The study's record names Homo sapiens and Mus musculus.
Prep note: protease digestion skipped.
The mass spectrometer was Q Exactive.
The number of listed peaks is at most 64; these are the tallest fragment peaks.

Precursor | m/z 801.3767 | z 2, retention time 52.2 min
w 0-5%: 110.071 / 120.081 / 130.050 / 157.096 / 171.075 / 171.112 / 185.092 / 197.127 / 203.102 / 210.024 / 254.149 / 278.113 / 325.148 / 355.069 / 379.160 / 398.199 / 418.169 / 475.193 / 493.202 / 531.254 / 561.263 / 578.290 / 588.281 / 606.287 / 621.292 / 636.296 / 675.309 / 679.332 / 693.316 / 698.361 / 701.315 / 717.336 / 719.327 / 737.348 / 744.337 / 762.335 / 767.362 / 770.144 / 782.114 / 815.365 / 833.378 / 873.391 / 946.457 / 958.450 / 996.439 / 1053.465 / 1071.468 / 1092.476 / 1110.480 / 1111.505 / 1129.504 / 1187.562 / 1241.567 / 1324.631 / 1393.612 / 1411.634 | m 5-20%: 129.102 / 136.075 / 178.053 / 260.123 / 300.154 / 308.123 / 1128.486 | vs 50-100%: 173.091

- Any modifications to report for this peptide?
  The answer is no.

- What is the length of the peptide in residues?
  Number of residues: 18.

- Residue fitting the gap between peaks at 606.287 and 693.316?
  The gap amounts to 87.029; the matching residue is serine (S) at residue mass 87.032.

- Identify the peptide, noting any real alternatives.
  SGYAGGLSSAYGGLTSPG, 99%

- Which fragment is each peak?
  y2 (173.09) | y3 (260.12) | imm Y (136.08) | b3 (308.12) | b13 (1128.49) | b10-H2O (833.38) | SP internal (185.09) | b7 (606.29) | b6-H2O (475.19) | b16-H2O (1411.63) | b13-H2O (1110.48) | b8-H2O (675.31) | SP-CO internal (157.10) | b11-H2O (996.44) | b6 (493.20) | a7 (578.29) | b14 (1241.57) | b4 (379.16) | b8 (693.32) | b12 (1071.47) | YGG internal (278.11) | b12-H2O (1053.47) | b9-H2O (762.34) | b5-H2O (418.17) | GL internal (171.11)